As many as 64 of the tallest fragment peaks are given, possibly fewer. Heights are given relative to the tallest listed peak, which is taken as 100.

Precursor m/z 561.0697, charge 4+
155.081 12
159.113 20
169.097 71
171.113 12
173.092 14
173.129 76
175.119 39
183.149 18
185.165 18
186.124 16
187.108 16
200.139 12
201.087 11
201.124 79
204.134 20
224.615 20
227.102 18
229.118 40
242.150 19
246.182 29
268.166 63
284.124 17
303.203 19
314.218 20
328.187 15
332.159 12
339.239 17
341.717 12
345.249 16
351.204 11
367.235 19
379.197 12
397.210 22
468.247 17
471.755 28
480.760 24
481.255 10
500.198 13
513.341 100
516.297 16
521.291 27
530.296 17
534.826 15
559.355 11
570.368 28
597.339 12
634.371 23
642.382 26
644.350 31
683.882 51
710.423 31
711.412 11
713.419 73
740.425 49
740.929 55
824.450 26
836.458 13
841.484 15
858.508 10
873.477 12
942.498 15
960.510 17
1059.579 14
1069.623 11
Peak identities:
| m/z | ion |
|---|---|
| 246.182 | y2+ |
| 345.249 | y3+ |
| 173.129 | y3++ |
| 513.341 | y5+ |
| 642.382 | y6+ |
| 713.419 | y7+ |
| 841.484 | y8+ |
| 314.218 | b2+ |
| 597.339 | b5+ |
| 710.423 | b6+ |
| 873.477 | b7+ |
| 960.510 | b8+ |
| 480.760 | b8++ |
| 1059.579 | b9+ |
| 530.296 | b9++ |
| 644.350 | b11++ |
| 824.450 | y8-NH3+ |
| 942.498 | b8-H2O+ |
| 471.755 | b8-H2O++ |
| 521.291 | b9-H2O++ |
| 268.166 | internal PAV |
| 284.124 | internal PEG |
| 328.187 | internal VID |
| 367.235 | internal PAVV |
| 397.210 | internal PEGI |
Suggested sequence: K(+57.02)KPEGIYSVIDLQAEPAVVK
Estimated confidence: 60%
Lower-ranked matches: (+57.02)-KKPEGIYSVIDLQAEPAVVK 20%; KK(+57.02)PEGIYSVIDLQAEPAVVK 5%
Organism: Streptomyces peucetius
Precursor neutral mass: 2240.250 Da

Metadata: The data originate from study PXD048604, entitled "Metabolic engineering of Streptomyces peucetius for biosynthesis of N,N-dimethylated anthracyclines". Sample: Streptomyces peucetius subsp. caesius. Enzyme used for proteolysis: trypsin. MS/MS on Q Exactive HF, fragmentation by HCD.